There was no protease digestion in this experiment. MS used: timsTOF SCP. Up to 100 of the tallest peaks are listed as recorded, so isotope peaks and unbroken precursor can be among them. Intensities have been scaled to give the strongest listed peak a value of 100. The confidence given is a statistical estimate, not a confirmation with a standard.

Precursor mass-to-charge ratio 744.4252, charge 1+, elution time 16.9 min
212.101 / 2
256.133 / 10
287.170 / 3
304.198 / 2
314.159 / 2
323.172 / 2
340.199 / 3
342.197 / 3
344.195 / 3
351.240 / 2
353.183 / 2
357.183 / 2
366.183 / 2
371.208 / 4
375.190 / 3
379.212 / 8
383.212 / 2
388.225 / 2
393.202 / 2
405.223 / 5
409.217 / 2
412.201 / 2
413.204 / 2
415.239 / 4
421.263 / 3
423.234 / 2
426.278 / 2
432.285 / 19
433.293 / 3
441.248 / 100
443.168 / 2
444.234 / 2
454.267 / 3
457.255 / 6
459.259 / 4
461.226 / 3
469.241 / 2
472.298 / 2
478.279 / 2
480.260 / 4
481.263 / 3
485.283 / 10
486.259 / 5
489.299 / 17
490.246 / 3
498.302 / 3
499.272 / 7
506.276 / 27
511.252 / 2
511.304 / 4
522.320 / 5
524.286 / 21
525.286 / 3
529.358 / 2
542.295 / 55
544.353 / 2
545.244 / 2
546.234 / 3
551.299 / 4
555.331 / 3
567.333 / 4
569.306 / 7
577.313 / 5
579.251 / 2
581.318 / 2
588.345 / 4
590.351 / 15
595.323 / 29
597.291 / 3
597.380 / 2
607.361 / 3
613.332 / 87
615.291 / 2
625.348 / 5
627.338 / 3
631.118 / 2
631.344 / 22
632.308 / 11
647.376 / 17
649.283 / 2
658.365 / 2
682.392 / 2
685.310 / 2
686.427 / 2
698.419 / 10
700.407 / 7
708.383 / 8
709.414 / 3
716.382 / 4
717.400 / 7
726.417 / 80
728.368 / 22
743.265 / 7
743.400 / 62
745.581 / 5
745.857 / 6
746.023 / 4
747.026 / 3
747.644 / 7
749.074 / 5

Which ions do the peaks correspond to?
mz,ion
432.285,y4
489.299,y5 +G
590.351,y6 +T
647.376,y7 +G
256.133,b3 +PGT
441.248,b5 +GK
542.295,b6 +T
613.332,b7 +A
423.234,b5-H2O
524.286,b6-H2O
595.323,b7-H2O
726.417,precursor-H2O
287.170,int(TGK)
344.195,int(GTGK)
388.225,int(TGKT)
433.293,y4+i
525.286,b6-H2O+i

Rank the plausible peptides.
PGTGKTAI (85%) / PGTGKTAL (10%)

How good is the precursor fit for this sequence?
The error is +0.2 ppm, given a calculated m/z of 744.4250.

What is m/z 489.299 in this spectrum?
m/z 489.299: y5, the last 5 residues (GKTAI), charge 1+.